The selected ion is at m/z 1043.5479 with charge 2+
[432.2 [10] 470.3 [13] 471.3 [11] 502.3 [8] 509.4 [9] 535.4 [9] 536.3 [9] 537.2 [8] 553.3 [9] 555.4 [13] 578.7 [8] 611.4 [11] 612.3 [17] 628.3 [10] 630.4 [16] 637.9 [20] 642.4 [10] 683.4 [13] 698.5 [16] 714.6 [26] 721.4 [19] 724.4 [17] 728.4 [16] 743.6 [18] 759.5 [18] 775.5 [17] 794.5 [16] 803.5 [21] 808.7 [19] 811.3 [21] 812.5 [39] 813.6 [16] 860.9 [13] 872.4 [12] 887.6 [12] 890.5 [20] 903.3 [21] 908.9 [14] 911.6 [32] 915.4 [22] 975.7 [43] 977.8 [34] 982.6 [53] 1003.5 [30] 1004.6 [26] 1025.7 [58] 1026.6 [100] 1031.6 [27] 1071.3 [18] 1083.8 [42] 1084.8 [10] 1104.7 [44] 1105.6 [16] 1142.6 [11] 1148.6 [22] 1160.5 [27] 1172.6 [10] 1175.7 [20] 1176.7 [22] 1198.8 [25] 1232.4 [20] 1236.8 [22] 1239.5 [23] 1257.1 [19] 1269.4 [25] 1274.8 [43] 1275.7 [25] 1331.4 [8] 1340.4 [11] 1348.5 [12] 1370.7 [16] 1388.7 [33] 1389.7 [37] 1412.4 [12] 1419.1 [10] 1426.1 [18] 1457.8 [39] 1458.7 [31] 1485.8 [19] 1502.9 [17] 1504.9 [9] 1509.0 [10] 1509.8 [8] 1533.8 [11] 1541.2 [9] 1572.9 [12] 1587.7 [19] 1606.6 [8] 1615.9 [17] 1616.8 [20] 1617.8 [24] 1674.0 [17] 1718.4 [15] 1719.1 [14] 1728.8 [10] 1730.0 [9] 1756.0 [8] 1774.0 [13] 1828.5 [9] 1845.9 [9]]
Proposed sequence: R[Label:13C(6)15N(4)]SDTGLYSITAVNNLGTASK[Label:13C(6)15N(2)]
Assignment confidence: almost certain
Other candidates: none in contention
Modified residues: a heavy SILAC label on R1 and a heavy SILAC label on K20 | Calculated monoisotopic mass: 2085.0821 Da | Share of listed intensity explained: 36% | Backbone bonds with an ion: 11 of 19 | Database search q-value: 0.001 | Protein match: Titin (Ttn, A2ASS6) | Position in protein: 17977-17996 | Species: Mus musculus | Measured neutral mass: 2085.081 Da
What each peak is: 471.3 -> y5; 698.5 -> y7; 812.5 -> y8; 911.6 -> y9; 982.6 -> y10; 1083.8 -> y11; 642.4 -> y13++; 470.3 -> b4; 803.5 -> b7; 890.5 -> b8; 1003.5 -> b9; 1104.7 -> b10; 1175.7 -> b11; 1274.8 -> b12; 1388.7 -> b13; 1502.9 -> b14; 1615.9 -> b15; 1774.0 -> b17; 794.5 -> y8-H2O; 509.4 -> b5-H2O; 872.4 -> b8-H2O; 1370.7 -> b13-H2O; 1485.8 -> b14-NH3; 1756.0 -> b17-H2O; 612.3 -> a6; 775.5 -> a7; 975.7 -> a9; 813.6 -> y8 iso1; 1084.8 -> y11 iso1; 1105.6 -> b10 iso1; 1275.7 -> b12 iso1

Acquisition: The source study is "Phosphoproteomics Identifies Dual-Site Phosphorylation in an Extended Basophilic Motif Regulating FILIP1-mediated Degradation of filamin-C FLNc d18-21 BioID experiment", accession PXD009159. The sample comes from Mus musculus. Recorded for this sample: strain: C2; material: myotubes; treatment: electrical pulse stimulation 4 h; time: differentiation day 4; extract: streptavidin pull-down of biotinylated proteins; mixed conditions: BirA* control, BirA*-FLNc d18-21 with biotin, BirA*-FLNc d18-21 without biotin. Digestion of the proteins employed trypsin. The measurements were made on LTQ Orbitrap Elite. Fragments were measured at unit resolution, so match them within 0.5 m/z.